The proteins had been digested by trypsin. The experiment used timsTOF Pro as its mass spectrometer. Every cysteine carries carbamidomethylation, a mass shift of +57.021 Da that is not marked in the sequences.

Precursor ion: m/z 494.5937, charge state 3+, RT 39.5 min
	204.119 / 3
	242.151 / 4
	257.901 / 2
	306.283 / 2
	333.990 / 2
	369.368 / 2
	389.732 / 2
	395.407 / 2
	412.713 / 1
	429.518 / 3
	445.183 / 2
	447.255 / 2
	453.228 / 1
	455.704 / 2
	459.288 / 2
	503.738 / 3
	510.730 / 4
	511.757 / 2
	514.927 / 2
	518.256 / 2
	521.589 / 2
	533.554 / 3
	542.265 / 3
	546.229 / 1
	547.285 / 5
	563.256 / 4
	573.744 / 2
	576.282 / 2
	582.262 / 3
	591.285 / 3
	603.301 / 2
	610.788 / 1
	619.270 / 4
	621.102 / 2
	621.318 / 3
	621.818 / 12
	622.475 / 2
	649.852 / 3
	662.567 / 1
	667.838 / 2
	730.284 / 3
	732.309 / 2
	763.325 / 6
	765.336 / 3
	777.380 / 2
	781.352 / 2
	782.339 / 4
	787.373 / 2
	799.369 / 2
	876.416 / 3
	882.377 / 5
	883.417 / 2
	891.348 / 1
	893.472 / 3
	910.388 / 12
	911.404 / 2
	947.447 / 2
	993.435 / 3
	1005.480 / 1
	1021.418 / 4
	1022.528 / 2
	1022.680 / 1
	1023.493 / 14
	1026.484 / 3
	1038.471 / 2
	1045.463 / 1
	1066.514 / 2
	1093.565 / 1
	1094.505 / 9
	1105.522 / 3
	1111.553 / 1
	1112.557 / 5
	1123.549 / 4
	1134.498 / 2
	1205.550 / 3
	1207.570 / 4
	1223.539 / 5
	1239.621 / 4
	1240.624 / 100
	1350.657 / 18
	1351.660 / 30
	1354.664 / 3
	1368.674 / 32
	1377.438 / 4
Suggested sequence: LQFAEDRYQIAK, probability 99%
Chemical formula: C67H104N18O20
Mass error: -5.5 ppm
Intensity explained: 54%
Bond coverage: 8 of 11
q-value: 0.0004
Precursor neutral mass: 1480.759 Da
Order taken from the database: R7-Y8, I10-K12
Fragment matches:
242.151  b2
389.732  y6++
459.288  y4
503.738  b8-NH3++
511.757  y8++
547.285  y9++
563.256  internal-DRYQ
576.282  b9++
893.472  y7
1005.480  b8-H2O
1022.528  y8
1023.493  b8
1093.565  y9
1240.624  y10
1350.657  y11-H2O
1351.660  y11-NH3
1368.674  y11